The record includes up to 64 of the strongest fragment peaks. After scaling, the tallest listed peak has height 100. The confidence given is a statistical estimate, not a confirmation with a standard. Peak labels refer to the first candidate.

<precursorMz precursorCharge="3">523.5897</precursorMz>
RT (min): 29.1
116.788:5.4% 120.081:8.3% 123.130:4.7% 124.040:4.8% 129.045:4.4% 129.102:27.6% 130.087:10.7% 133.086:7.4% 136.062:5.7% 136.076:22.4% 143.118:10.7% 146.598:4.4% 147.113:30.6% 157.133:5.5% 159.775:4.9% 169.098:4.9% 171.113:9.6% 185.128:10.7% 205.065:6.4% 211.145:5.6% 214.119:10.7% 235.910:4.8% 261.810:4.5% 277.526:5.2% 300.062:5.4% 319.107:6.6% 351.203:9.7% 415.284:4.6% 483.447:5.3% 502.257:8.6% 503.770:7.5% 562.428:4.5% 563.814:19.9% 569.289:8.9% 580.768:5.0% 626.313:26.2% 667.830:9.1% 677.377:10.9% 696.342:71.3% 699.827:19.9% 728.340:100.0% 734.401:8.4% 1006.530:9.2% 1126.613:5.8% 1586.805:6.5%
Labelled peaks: immonium F 120.081, y1-H2O 129.102, y1-NH3 130.087, a2 143.118, y1 147.113, b2 171.113, int. GM(ox) 205.065, int. GM(ox)N 319.107, y3 351.203, parent-CH4SO+++ 502.257, y8++ 503.770, y9++ 569.289, y10++ 626.313, y11-CH4SO++ 667.830, y12-CH4SO++ 696.342, y11++ 699.827, y12++ 728.340, y8 1006.530
Best candidate: LGM(ox)NMIERQEGFK
Posterior probability: 0.99
Mods: oxidation on M3
Chemical formula: C66H109N19O21S2
Theoretical neutral mass: 1567.7487 Da
Precursor mass error: -0.9 ppm
Explained intensity: 66%
Bonds covered: 7 of 12
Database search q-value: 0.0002
Protein's organism: Synechocystis sp.

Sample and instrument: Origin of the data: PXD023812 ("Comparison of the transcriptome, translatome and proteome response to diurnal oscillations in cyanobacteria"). The sample was obtained from Synechocystis sp. PCC 6803 substr. GT-I. Proteolysis was carried out with trypsin. Spectra were acquired by HCD fragmentation; the instrument was Q Exactive HF.